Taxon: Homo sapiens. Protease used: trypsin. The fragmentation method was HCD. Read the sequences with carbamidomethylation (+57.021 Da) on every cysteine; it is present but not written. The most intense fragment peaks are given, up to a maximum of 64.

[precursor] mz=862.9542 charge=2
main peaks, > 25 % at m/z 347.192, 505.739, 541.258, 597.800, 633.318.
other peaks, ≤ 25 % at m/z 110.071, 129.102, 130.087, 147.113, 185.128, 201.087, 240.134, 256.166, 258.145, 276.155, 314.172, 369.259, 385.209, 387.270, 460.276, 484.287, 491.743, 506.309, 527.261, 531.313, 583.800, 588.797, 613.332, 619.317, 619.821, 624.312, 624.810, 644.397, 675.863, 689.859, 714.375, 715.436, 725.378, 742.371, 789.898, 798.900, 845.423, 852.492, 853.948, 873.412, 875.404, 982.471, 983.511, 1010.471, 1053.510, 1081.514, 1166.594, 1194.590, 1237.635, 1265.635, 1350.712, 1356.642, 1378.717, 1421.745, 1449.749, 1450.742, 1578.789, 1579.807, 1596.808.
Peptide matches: {"VLRDEEMHALAIAEK": 0.99}
Modified residues: none
Elemental formula: C74H125N21O24S
Precursor mass error: +0.7 ppm
Intensity explained: 93%
Bonds covered: 12 of 14
Species: Homo sapiens
Order not shown by the fragments: V1-R3
Ion assignments:
m/z 633.32: b11^2
m/z 541.26: b9^2
m/z 597.80: b10^2
m/z 505.74: b8^2
m/z 347.19: y3
m/z 689.86: b12^2
m/z 725.38: b13^2
m/z 460.28: y4
m/z 531.31: y5
m/z 873.41: b7
m/z 1265.64: b11
m/z 789.90: b14^2
m/z 1378.72: b12
m/z 1194.59: b10
m/z 742.37: b6
m/z 276.16: y2
m/z 644.40: y6
m/z 110.07: Imm-H
m/z 1081.51: b9
m/z 1010.47: b8
m/z 147.11: y1
m/z 853.95: p-H2O^2
m/z 715.44: y7
m/z 258.15: y2-H2O
m/z 1166.59: a10
m/z 129.10: y1-H2O
m/z 1350.71: a12
m/z 1237.64: a11
m/z 1450.74: b13 13C
m/z 1449.75: b13
m/z 613.33: b5
m/z 845.42: a7
m/z 1053.51: a9
m/z 484.29: b4
m/z 369.26: b3
m/z 130.09: y1-NH3
m/z 852.49: y8
m/z 185.13: int. AL
m/z 982.47: a8
m/z 256.17: int. ALA
m/z 1421.75: a13
m/z 1356.64: y12
m/z 624.81: b11-NH3^2
m/z 201.09: int. AE
m/z 1578.79: b14
m/z 385.21: int. AIAE
m/z 314.17: int. IAE
m/z 714.38: a6
m/z 624.31: b11-H2O^2
m/z 588.80: b10-H2O^2